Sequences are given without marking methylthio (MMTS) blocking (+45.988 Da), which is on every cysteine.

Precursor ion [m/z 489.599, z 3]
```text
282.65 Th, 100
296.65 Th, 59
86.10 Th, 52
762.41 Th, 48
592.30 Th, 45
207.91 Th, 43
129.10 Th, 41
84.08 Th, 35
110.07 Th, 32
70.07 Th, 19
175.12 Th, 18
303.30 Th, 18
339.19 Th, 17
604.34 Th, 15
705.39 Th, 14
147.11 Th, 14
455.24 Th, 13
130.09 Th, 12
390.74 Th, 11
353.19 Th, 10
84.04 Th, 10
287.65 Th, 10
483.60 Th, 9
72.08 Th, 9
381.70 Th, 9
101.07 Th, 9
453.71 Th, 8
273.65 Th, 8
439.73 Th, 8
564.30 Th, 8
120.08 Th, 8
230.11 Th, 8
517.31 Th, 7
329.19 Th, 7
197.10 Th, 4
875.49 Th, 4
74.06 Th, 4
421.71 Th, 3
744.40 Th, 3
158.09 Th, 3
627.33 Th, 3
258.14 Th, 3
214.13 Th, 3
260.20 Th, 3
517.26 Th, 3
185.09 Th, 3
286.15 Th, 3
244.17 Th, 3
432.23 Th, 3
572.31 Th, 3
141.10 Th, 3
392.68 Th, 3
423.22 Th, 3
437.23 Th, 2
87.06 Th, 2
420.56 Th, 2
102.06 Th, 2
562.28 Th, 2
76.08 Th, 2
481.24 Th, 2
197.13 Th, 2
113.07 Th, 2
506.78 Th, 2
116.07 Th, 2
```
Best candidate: GRPGSHLGTSTLQR (confident)
Modifications: none
Formula: C60H103N23O20
Explained intensity: 51%
From protein: Zinc finger BED domain-containing protein 6 (Zbed6, D2EAC2)
Organism: Mus musculus
Neutral mass: 1465.775 Da
Residues the ladder does not order: G1-R2, P3-S5, T11-Q13
Matched peaks:
- 70.07: immonium P
- 74.06: immonium T
- 84.04: immonium Q-NH3
- 86.10: immonium L/I
- 101.07: immonium Q
- 110.07: immonium H
- 158.09: y1-NH3
- 175.12: y1
- 197.10: b2-NH3
- 214.13: b2
- 286.15: y2-NH3
- 287.65: b6-H2O++
- 296.65: b6++
- 353.19: b7++
- 381.70: b8++
- 423.22: b9-H2O++
- 432.23: b9++
- 437.23: b5-H2O
- 455.24: b5
- 483.60: precursor-H2O+++
- 506.78: y9++
- 517.26: b11-H2O++
- 517.31: y4
- 564.30: a6
- 592.30: b6
- 604.34: y5
- 627.33: y12++
- 744.40: b8-H2O
- 762.41: b8
- 875.49: y8

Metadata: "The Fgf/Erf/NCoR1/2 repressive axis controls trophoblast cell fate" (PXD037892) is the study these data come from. Biological source: Mus musculus. Sample details: strain: TSGFP trophoblast stem cell line; material: trophoblast stem cells; genotype: Tbl1x-3xFlag overexpression; treatment: PD0325901; dose: 3 µM; extract: anti-FLAG co-immunoprecipitation of nuclear extract, on-bead digest; method: Q Exactive HF. Proteins were digested with trypsin. Fragmentation: HCD.